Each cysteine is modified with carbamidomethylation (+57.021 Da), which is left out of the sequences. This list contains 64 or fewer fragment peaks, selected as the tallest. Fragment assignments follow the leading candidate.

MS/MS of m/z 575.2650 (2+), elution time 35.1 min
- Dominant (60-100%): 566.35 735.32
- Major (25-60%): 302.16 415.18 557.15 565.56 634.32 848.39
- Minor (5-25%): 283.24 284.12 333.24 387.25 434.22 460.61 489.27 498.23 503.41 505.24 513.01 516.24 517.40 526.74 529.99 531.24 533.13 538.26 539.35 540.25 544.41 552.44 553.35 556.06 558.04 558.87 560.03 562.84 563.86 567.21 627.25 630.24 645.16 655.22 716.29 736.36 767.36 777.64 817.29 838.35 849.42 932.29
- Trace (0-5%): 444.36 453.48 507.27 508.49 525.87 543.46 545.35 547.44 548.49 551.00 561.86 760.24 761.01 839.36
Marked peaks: 333.24 y3 +DAK, 434.22 y4 +T, 505.24 y5 +A, 634.32 y6 +E, 735.32 y7 +T, 848.39 y8 +I, 489.27 y9²⁺ +Q[Deamidated], 302.16 b3 +DGQ[Deamidated], 415.18 b4 +I, 516.24 b5 +T, 716.29 b7 +EA, 817.29 b8 +T, 932.29 b9 +D, 284.12 b3-H2O, 498.23 b5-H2O, 627.25 b6-H2O, 387.25 a4, 566.35 prec-H2O²⁺, 736.36 y7 M+1, 849.42 y8 M+1
Possible sequences:
  DGQ[Deamidated]ITEATDAK, probability 0.95
Modifications: deamidation on Q3 | Calculated mass: 1148.5197 Da | Bonds covered: 8 of 10 | Residues the ladder does not order: D1-G2, A10-K11

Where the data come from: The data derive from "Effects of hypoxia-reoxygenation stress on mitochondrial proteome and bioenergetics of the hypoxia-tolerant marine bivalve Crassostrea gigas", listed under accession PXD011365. The sample originates from Magallana gigas. The sample: material: gill mitochondria; extract: phosphoprotein-enriched mitochondrial proteins. The peptides come from proteins digested with trypsin. MS/MS fragmentation: CID. MS2 resolution: low (0.5 m/z tolerance).